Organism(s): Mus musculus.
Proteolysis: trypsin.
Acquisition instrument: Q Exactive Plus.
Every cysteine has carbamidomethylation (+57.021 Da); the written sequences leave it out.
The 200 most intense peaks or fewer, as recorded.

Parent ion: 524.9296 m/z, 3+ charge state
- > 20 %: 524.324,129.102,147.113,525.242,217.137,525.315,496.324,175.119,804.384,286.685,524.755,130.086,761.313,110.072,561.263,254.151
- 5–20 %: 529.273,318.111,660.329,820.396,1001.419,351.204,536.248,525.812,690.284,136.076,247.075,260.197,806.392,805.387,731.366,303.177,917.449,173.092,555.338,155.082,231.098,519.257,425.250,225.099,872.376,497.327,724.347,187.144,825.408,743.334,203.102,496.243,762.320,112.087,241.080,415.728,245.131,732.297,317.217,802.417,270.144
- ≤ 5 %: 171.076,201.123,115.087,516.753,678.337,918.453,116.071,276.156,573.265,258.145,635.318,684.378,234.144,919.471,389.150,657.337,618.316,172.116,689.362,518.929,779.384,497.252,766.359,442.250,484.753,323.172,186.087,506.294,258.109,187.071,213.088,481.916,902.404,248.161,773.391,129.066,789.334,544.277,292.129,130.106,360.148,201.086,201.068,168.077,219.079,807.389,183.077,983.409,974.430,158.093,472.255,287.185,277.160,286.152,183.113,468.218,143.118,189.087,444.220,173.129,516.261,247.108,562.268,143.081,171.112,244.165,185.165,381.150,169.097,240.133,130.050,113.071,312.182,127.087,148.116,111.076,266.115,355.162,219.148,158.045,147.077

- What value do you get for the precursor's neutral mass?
  1571.767 Da, where the mass equals 3 times (m/z − 1.00728).

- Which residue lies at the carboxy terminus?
  R, arginine.

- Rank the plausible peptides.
  EAERQEEELRQR (firm)

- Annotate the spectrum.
  175.119 (y(1)+), 286.685 (y(4)++), 1001.419 (b(8)+), 351.204 (y(5)++), 303.177 (y(2)+), 173.092 (a(2)+), 555.338 (y(4)-NH3+), 519.257 (parent-NH3+++), 872.376 (b(7)+), 743.334 (b(6)+), 112.087 (imm(R-NH3)), 415.728 (y(6)++), 678.337 (y(10)-NH3++), 684.378 (y(5)-NH3+), 518.929 (parent-H2O+++), 442.250 (y(3)-NH3+), 481.916 (y(11)+++), 544.277 (y(8)++), 201.086 (b(2)+), 183.077 (b(2)-H2O+), 983.409 (b(8)-H2O+), 158.093 (y(1)-NH3+), 287.185 (y(4)++ 13C), 286.152 (y(2)-NH3+), 468.218 (b(4)-H2O+)